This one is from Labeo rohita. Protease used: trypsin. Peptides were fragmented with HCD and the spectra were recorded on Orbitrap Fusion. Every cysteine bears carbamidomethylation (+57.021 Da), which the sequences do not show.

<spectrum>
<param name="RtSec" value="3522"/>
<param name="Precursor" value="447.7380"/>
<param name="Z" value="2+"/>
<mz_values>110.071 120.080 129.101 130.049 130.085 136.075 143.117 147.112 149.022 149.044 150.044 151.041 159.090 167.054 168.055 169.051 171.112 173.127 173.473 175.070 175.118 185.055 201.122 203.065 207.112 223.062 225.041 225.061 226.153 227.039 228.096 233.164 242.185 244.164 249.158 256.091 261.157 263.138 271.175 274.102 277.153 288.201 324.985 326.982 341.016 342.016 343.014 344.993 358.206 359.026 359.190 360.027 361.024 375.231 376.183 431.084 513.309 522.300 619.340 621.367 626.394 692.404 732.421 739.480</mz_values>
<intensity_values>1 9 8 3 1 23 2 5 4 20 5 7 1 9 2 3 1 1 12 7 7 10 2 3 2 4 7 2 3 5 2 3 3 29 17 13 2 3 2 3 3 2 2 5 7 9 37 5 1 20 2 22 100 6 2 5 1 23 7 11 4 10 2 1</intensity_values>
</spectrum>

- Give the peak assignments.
  y4+ at 522.300, b3-H2O+ at 256.091, y5+ at 621.367, b2-H2O+ at 185.055, y6+ at 692.404, immonium F at 120.080, y1+ at 175.118, a2+ at 175.070, y3+ at 375.231, b3+ at 274.102, b2+ at 203.065, y2-NH3+ at 271.175, y2+ at 288.201, y3-NH3+ at 358.206

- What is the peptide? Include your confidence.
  {"DSAVFSLR": "high, 99%"}

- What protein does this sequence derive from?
  Sarcolemmal membrane-associated-like isoform X1 (ROHU_022963, A0A498N487), residues 102 to 109.

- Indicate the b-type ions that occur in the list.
  b2 and b3.

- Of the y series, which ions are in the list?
  y1, y2, y3, y4, y5 and y6.

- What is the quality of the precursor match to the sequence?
  Calculated m/z: 447.7376; error: +0.9 ppm.